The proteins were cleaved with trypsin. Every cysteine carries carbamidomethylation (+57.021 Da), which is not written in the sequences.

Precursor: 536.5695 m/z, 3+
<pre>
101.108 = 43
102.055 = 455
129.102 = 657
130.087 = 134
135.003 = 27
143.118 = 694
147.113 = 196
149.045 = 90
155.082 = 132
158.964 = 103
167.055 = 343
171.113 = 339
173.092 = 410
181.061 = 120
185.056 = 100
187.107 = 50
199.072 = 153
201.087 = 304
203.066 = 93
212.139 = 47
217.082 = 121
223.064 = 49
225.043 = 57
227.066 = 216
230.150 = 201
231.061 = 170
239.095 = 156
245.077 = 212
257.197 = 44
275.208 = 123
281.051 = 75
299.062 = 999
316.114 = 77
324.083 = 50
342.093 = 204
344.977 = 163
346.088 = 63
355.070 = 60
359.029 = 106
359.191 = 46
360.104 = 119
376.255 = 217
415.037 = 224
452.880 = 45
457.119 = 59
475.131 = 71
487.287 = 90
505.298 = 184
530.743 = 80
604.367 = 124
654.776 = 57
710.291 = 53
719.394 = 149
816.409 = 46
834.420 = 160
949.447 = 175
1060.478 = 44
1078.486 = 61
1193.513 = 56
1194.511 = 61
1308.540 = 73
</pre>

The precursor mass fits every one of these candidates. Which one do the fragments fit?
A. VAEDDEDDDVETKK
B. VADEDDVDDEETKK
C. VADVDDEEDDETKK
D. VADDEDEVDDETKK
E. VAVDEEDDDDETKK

Answer: A

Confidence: 99%
Matched peaks: 143.118 is a2 | 129.102 is y1-H2O | 102.055 is immonium E | 171.113 is b2 | 376.255 is y3 | 342.093 is int(EDD-H2O) | 147.113 is y1 | 505.298 is y4 | 949.447 is y8 | 834.420 is y7 | 719.394 is y6 | 130.087 is y1-NH3 | 604.367 is y5 | 275.208 is y2 | 360.104 is int(EDD) | 487.287 is y4-H2O | 530.743 is y9-H2O^2 | 316.114 is int(AED) | 1308.540 is y11 | 475.131 is int(DDED) | 346.088 is int(DDD) | 1078.486 is y9 | 1194.511 is y10 13C | 654.776 is y11^2 | 1193.513 is y10 | 710.291 is y12-H2O^2 | 816.409 is y7-H2O | 359.191 is int(ETK) | 257.197 is y2-H2O | 1060.478 is y9-H2O | 101.108 is immonium K